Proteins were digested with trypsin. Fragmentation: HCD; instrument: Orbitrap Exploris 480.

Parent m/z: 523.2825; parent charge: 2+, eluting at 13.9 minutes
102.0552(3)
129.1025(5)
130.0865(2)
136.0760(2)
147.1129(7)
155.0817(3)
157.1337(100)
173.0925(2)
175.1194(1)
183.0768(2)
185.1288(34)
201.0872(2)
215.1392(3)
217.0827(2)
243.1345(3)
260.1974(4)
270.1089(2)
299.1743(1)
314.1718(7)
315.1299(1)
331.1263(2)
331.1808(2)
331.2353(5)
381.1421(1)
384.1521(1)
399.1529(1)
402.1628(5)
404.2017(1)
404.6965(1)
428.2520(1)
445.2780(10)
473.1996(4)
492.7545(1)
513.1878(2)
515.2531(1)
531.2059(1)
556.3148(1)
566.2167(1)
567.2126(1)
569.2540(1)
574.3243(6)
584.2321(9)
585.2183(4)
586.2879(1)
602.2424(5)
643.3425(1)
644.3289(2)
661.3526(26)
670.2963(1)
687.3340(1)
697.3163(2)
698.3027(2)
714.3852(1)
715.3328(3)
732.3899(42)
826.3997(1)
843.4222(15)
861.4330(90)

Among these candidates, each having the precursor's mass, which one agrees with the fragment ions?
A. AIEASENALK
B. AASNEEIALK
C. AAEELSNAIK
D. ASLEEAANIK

Answer: A
Matched b and y fragment ions: 12 for A, 6 for B, 5 for C and 3 for D.

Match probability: 0.99
Identified fragments: a2 at 157.1337, y8 at 861.4330, y7 at 732.3899, b2 at 185.1288, y6 at 661.3526, y8-18 at 843.4222, y4 at 445.2780, y1 at 147.1129, b3 at 314.1718, y5 at 574.3243, y1-18 at 129.1025, int. ASEN at 402.1628, y3 at 331.2353, y2 at 260.1974, int. IE at 243.1345, E immonium at 102.0552, int. IE-28 at 215.1392, b7 at 715.3328, int. SEN at 331.1263, y1-17 at 130.0865, y6^2 at 331.1808, int. EA-28 at 173.0925, int. EA-18 at 183.0768, b7-17 at 698.3027, int. EA at 201.0872, y6-17 at 644.3289, int. SE at 217.0827, b7-18 at 697.3163, y5-18 at 556.3148, y6-18 at 643.3425, y7-18 at 714.3852, y4-17 at 428.2520, a7 at 687.3340, int. ENA at 315.1299, int. NAL at 299.1743